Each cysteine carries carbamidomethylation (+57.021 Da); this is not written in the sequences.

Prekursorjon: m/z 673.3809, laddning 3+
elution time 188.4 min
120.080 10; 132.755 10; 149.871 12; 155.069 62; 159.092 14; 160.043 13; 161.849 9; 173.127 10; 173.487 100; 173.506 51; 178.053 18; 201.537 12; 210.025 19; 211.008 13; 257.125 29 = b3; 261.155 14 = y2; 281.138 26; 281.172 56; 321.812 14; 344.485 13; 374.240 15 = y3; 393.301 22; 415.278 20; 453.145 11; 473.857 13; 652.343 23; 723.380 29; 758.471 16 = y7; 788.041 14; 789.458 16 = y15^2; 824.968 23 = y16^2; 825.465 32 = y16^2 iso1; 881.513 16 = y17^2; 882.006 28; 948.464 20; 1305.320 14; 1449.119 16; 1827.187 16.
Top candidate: GAQLAAENLGISLASLLLNK plus a sodium ion in place of a proton (+21.982 Da), site not determined - 0.40

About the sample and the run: Taxonomy: Mus musculus. The study asks why tumor-associated macrophages cross-present antigens poorly, linking this to hyperactive lysosomal cysteine protease activity, and tests a lysosome-targeted DNA nanodevice (E64-DNA) that inhibits these proteases in mouse tumor models. Proteomics compared whole-cell lysates of M1 and M2 bone marrow-derived macrophages and sorted M1-like and M2-like tumor-associated macrophages. Protein digestion was performed with trypsin. How were the spectra acquired? On Orbitrap Fusion Lumos, using HCD.